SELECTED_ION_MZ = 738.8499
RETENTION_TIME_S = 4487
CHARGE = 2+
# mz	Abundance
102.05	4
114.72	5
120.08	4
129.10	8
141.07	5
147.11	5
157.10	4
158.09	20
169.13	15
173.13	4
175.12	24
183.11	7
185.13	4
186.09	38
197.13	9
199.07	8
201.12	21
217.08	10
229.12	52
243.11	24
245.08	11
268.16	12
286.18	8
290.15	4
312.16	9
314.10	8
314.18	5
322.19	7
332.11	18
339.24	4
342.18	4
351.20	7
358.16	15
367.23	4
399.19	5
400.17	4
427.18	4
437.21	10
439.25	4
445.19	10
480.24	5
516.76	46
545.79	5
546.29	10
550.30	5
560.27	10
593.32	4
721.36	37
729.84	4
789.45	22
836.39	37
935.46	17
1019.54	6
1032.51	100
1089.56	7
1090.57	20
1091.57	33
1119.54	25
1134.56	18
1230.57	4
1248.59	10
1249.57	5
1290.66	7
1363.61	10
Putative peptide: IDESPVDGNIFDR (0.99)
Modified residues: none | Molecular formula: C63H97N17O24 | Monoisotopic mass: 1475.6892 Da | Precursor error: -2.7 ppm | Backbone bonds with an ion: 11 of 12 | Order not fixed by the main ion series: G8-N9
Labelled peaks: 102.05 [Imm-E], 120.08 [Imm-F], 158.09 [y1-NH3], 169.13 [int. PV-CO], 175.12 [y1], 197.13 [int. PV], 199.07 [int. ES-H2O], 201.12 [a2], 217.08 [int. ES], 229.12 [b2], 245.08 [int. DE], 290.15 [y2], 312.16 [int. PVD], 314.10 [int. DES-H2O], 332.11 [int. DES], 358.16 [b3], 399.19 [int. SPVD], 427.18 [b4-H2O], 437.21 [y3], 445.19 [b4], 516.76 [y9²⁺], 550.30 [y4], 560.27 [y10²⁺], 721.36 [y6], 729.84 [precursor-H2O²⁺], 836.39 [y7], 935.46 [y8], 1032.51 [y9], 1119.54 [y10], 1230.57 [y11-H2O], 1248.59 [y11], 1363.61 [y12]
Another precursor seems to contribute: NAGVDTEPVLEFGK (2+, m/z 738.37): 147.11 [y1], 186.09 [b2], 243.11 [b3], 342.18 [b4], 351.20 [y3], 480.24 [y4], 593.32 [y5], 789.45 [y7], 1019.54 [y9], 1134.56 [y10], 1290.66 [y12]

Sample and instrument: Organism of origin: Marchantia polymorpha. Sample details: run type: fraction series; material: thallus with rhizoids; pooled conditions: Tak-1, Tak-2, Mpfer-1, Mpmri-1; extract: strong cation exchange fractionation; fraction: SCX fraction 5. The sample was digested using trypsin. The peptide ions were fragmented by HCD; the mass spectrometer was Q Exactive Plus.